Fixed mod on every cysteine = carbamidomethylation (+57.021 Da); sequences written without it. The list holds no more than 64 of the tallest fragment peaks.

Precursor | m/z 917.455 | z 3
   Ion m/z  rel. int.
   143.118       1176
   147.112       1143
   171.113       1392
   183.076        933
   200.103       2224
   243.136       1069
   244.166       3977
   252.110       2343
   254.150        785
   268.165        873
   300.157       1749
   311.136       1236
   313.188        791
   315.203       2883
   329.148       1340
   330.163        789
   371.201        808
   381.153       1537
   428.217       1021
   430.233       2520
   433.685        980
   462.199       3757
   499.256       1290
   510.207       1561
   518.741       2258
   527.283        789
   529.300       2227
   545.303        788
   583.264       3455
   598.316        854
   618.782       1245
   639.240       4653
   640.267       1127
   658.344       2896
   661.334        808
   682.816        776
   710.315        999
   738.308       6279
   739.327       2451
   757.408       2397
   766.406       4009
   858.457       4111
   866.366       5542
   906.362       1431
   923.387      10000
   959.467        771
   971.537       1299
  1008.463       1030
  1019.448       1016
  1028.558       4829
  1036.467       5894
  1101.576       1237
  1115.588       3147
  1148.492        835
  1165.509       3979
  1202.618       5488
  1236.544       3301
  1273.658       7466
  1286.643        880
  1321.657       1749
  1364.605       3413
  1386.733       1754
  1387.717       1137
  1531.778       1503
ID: NHEEEVQGLEAQIASSGLTVEVDAPK, high
Mods: none
Theoretical neutral mass: 2749.3406 Da
Explained intensity: 82%
Species: Mus musculus
Observed mass: 2749.343 Da
Fragment ions: 147.112 y1, 244.166 y2, 315.203 y3, 430.233 y4, 529.300 y5, 658.344 y6, 757.408 y7, 858.457 y8, 971.537 y9, 1028.558 y10, 1115.588 y11, 1202.618 y12, 1273.658 y13, 1386.733 y14, 252.110 b2, 381.153 b3, 639.240 b5, 738.308 b6, 866.366 b7, 433.685 b7^2, 923.387 b8, 462.199 b8^2, 1036.467 b9, 518.741 b9^2, 1165.509 b10, 583.264 b10^2, 1236.544 b11, 618.782 b11^2, 1364.605 b12, 682.816 b12^2, 906.362 b8-NH3, 1019.448 b9-NH3, 1148.492 b10-NH3, 710.315 a6, 143.118 int GL-CO, 171.113 int GL, 200.103 int AQ, 243.136 int LE, 300.157 int GLE, 311.136 int EAQ-H2O, 313.188 int AQI, 329.148 int EAQ, 428.217 int QGLE

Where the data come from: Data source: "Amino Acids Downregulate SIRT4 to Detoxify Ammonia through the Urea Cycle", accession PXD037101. Species of origin: Mus musculus. The sample: material: liver; extract: carbamyl-lysine peptide immunoenrichment. Digestion enzyme: trypsin. Spectra from Orbitrap Fusion Lumos, fragmentation method HCD.